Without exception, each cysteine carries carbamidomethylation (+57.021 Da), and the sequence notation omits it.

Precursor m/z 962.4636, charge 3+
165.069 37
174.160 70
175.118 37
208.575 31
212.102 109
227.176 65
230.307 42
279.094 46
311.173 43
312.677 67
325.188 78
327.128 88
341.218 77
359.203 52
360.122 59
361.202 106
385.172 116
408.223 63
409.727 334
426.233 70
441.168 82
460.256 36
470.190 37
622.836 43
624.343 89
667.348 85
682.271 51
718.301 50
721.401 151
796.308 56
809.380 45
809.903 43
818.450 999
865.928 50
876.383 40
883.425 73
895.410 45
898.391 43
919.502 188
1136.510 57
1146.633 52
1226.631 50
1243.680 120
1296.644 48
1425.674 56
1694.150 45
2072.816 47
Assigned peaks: y1 175.118; y3 359.203; y6 624.343; y6^2 312.677; y7 721.401; y7^2 361.202; y8 818.450; y8^2 409.727; y9 919.502; y9^2 460.256; y11 1146.633; y12 1243.680; b2 227.176; b3 341.218; b6 667.348; b10 1136.510; NP internal 212.102; INP internal 325.188; PND internal 327.128; PDM(+15.99) internal 360.122; PNLT internal 426.233; PEEN internal 470.190; PNDPEE internal 682.271
What it could be:
1. IINPNDPEENPDM(+15.99)FPNLTPPPPAPSR (confidence 0.90)
Modifications: oxidation on M13
Elemental formula: C127H193N33O42S
Theoretical neutral mass: 2884.3702 Da
Precursor mass error: -0.4 ppm
Cleavages seen: 12 of 25
Neutral mass: 2884.369 Da
Order taken from the database: P4-D6, P7-N10, P11-F14, N16-L17, P21-A23, P24-S25

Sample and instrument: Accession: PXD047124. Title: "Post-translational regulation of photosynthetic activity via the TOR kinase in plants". Source organism: Nicotiana benthamiana. Sample details: material: leaf; treatment: biotin labelling; time: 30 min; extract: streptavidin enrichment of biotinylated proteins. Protein digestion was performed with trypsin. Mass spectrometer: Q Exactive. Fragmentation method: HCD.